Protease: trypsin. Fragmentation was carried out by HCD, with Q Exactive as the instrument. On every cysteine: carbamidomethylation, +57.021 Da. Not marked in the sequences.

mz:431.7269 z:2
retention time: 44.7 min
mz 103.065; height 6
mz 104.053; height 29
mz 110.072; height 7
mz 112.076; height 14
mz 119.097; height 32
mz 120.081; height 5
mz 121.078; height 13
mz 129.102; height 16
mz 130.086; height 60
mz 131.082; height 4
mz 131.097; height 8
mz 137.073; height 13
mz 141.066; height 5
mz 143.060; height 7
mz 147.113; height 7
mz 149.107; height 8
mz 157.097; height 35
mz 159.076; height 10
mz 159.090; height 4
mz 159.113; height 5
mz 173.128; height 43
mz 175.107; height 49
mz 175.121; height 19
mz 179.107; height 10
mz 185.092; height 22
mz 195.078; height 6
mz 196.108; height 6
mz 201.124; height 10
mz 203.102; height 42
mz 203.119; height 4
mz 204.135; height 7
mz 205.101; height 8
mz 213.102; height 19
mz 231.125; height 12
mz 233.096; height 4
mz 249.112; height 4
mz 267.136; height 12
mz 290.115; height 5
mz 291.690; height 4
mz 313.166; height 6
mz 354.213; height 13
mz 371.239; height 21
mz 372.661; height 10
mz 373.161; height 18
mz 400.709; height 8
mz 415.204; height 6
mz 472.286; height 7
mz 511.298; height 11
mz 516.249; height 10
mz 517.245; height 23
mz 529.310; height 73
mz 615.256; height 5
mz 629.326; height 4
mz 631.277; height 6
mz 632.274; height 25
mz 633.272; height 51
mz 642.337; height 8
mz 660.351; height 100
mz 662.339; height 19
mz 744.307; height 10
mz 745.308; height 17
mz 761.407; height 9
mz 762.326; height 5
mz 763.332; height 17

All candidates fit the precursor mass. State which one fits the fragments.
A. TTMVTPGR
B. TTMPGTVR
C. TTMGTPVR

The peptide is TTMGTPVR (C).

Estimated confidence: 0.99
Explained peaks:
- 104.053: M immonium
- 131.082: GT-CO internal
- 141.066: GT-H2O internal
- 159.076: GT internal
- 175.107: a2
- 175.121: y1
- 185.092: b2-H2O
- 203.102: b2
- 205.101: TM-CO internal
- 233.096: TM internal
- 290.115: TMG internal
- 354.213: y3-NH3
- 371.239: y3
- 373.161: b4-H2O
- 472.286: y4
- 511.298: y5-H2O
- 529.310: y5
- 642.337: y6-H2O
- 660.351: y6
- 761.407: y7